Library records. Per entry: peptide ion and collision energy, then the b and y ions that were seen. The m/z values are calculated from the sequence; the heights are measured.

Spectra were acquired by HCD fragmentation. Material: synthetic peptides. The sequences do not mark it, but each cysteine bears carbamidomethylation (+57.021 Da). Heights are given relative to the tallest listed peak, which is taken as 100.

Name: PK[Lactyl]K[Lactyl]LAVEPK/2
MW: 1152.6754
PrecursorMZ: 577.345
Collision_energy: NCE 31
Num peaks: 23
147.113 15 y(1)
244.166 100 y(2)
272.160 2 y(5)²⁺
298.176 27 b(2)
306.192 1 b(4)²⁺
341.710 2 b(5)²⁺
373.208 5 y(3)
391.245 1 b(6)²⁺
428.761 1 y(7)²⁺
455.766 2 b(7)²⁺
472.277 4 y(4)
498.292 27 b(3)
504.292 1 b(8)²⁺
528.819 4 y(8)²⁺
543.314 5 y(5)
611.376 14 b(4)
656.398 8 y(6)
682.413 20 b(5)
781.482 9 b(6)
856.514 23 y(7)
910.524 15 b(7)
1007.577 1 b(8)
1056.630 10 y(8)

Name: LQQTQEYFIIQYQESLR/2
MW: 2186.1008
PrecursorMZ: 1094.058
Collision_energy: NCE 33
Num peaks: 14
175.119 100 y(1)
242.150 47 b(2)
288.203 35 y(2)
370.208 14 b(3)
375.235 10 y(3)
504.278 11 y(4)
632.336 20 y(5)
795.400 23 y(6)
923.458 48 y(7)
1036.542 61 y(8)
1149.626 30 y(9)
1296.695 50 y(10)
1459.758 40 y(11)
1588.801 26 y(12)

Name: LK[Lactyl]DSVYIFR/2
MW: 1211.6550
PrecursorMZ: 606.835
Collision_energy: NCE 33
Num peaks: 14
175.119 11 y(1)
314.207 12 b(2)
322.187 8 y(2)
429.234 6 b(3)
435.271 6 y(3)
516.266 1 b(4)
550.293 3 y(8)²⁺
598.335 19 y(4)
615.335 1 b(5)
697.403 8 y(5)
778.398 1 b(6)
784.435 36 y(6)
899.462 100 y(7)
1099.578 22 y(8)

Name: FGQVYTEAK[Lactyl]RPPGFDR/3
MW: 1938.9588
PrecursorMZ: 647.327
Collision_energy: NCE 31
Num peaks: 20
175.119 39 y(1)
205.097 13 b(2)
219.111 1 y(3)²⁺
290.146 2 y(2)
333.156 45 b(3)
344.674 3 y(6)²⁺
432.224 7 b(4)
437.214 4 y(3)
522.783 2 y(8)²⁺
558.301 24 y(9)²⁺
591.289 1 y(5)
622.823 15 y(10)²⁺
673.347 51 y(11)²⁺
675.346 2 b(11)²⁺
688.341 14 y(6)
754.878 100 y(12)²⁺
804.412 54 y(13)²⁺
868.442 8 y(14)²⁺
896.952 14 y(15)²⁺
1096.531 1 b(9)

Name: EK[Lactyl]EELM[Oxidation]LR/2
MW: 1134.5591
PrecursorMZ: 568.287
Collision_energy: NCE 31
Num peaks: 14
175.119 29 y(1)
274.665 1 y(4)²⁺
288.203 24 y(2)
330.166 20 b(2)
339.186 1 y(5)²⁺
403.707 1 y(6)²⁺
435.238 25 y(3)
459.209 6 b(3)
503.766 7 y(7)²⁺
548.323 39 y(4)
677.365 54 y(5)
806.408 100 y(6)
961.455 1 b(7)
1006.524 2 y(7)

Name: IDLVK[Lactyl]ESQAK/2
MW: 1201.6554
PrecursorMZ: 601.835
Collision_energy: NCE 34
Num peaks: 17
147.113 15 y(1)
218.150 11 y(2)
229.118 61 b(2)
342.202 39 b(3)
346.208 5 y(3)
381.703 5 y(6)²⁺
429.234 7 b(7)²⁺
431.237 6 y(7)²⁺
433.241 30 y(4)
441.271 2 b(4)
487.779 4 y(8)²⁺
562.283 36 y(5)
762.399 100 y(6)
861.468 43 y(7)
974.552 27 y(8)
985.520 2 b(8)
1089.579 54 y(9)